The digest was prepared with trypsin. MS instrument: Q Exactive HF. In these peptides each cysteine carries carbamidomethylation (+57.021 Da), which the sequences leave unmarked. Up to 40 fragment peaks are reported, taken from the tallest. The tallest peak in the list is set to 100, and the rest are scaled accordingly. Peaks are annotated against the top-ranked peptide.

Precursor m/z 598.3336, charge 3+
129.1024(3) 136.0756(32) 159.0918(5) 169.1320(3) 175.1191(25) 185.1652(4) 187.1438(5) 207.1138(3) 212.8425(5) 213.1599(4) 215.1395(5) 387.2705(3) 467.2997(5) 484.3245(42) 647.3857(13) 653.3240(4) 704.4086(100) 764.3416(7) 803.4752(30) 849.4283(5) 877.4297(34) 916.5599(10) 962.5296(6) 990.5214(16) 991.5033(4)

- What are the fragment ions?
  175.1191 = y1 +R; 387.2705 = y3 +IV; 484.3245 = y4 +P; 647.3857 = y5 +Y; 704.4086 = y6 +G; 803.4752 = y7 +V; 916.5599 = y8 +L; 215.1395 = b2 +IT; 877.4297 = b8; 990.5214 = b9 +L; 467.2997 = y4-NH3; 187.1438 = a2; 185.1652 = LV-CO internal; 213.1599 = LV internal; 136.0756 = immonium Y; 159.0918 = immonium W

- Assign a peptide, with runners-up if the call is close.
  {"ITWHGPGQLVGYPIVR": 0.99}

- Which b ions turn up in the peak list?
  b2, b8 and b9.

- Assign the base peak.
  The ion y6 accounts for m/z 704.4086: the last 6 residues (GYPIVR), charge 1+.

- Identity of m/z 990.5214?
  m/z 990.5214 is assigned as b9, that is, the first 9 residues (ITWHGPGQL), charge 1+.